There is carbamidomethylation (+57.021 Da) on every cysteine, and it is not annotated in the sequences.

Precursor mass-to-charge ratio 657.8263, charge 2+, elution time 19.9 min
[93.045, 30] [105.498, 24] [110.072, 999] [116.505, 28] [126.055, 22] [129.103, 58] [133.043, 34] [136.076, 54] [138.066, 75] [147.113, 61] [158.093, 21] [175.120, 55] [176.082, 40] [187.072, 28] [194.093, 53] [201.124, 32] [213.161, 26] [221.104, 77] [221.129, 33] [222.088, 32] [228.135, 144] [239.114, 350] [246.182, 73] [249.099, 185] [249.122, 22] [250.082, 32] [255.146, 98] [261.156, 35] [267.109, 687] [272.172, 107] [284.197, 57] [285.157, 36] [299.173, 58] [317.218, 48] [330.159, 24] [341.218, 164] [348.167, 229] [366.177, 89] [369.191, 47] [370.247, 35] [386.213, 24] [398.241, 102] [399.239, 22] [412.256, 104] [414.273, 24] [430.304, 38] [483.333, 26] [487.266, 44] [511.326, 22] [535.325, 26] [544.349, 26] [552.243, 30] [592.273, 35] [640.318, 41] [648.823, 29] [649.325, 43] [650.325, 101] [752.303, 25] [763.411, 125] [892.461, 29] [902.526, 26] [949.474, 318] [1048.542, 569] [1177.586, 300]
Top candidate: HEVGELYTNPR
Conf.: 99%
Theoretical neutral mass: 1313.6364 Da | Error: +1.2 ppm | Share of listed intensity explained: 71% | Cleavages seen: 10 of 10 | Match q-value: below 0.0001 | Measured neutral mass: 1313.638 Da | Order not shown by the fragments: none
Peak assignments: 110.072 imm. H, 136.076 imm. Y, 158.093 y1-NH3+, 175.120 y1+, 187.072 int GE, 239.114 a2+, 249.099 b2-H2O+, 255.146 y2-NH3+, 267.109 b2+, 272.172 y2+, 348.167 b3-H2O+, 366.177 b3+, 369.191 y3-NH3+, 386.213 y3+, 487.266 y4+, 552.243 b5+, 648.823 parent-H2O++, 649.325 parent-H2O++ isotope, 650.325 y5+, 763.411 y6+, 892.461 y7+, 949.474 y8+, 1048.542 y9+, 1177.586 y10+

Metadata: The protease here was trypsin. Precursors were fragmented using HCD.